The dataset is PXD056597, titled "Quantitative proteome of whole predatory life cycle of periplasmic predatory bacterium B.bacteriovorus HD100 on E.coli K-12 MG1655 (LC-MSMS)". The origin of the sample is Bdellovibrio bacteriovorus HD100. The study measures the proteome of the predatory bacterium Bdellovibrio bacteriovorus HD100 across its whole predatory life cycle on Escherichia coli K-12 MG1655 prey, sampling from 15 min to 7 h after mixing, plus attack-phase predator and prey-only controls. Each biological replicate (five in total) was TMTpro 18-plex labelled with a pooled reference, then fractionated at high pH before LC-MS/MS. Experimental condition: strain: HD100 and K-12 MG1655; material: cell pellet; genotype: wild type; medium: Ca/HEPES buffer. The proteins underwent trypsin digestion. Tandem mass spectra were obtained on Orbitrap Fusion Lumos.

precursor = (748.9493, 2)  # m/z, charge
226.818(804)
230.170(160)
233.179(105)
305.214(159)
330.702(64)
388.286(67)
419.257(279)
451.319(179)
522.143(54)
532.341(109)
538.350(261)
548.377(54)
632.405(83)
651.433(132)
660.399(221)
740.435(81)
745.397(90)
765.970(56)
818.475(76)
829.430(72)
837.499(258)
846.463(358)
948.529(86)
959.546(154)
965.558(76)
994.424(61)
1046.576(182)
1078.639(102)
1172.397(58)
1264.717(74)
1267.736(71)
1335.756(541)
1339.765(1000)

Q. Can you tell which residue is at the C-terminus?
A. Lysine [K].

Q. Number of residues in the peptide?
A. 8 residues in total.

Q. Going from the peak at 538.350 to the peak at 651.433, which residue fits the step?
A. A difference of 113.083 is observed; it matches leucine or isoleucine (L/I), residue mass 113.084.

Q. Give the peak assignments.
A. 846.463 b5+, 419.257 b1+, 538.350 y2+, 837.499 y5+, 660.399 b3+, 1046.576 b7+, 451.319 y1+, 305.214 whole tag, 959.546 b6+, 651.433 y3+, 532.341 b2+, 1078.639 y7+, 948.529 y6-NH3+, 632.405 a3+, 740.435 precursor-NH3++, 965.558 y6+, 829.430 b5-NH3+

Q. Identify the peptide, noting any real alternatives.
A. [TMTpro]-NLQGEISK[TMTpro]
ID confidence: 99%

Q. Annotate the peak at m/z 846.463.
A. The peak at m/z 846.463 belongs to b5+, i.e. the first 5 residues (NLQGE), charge 1+.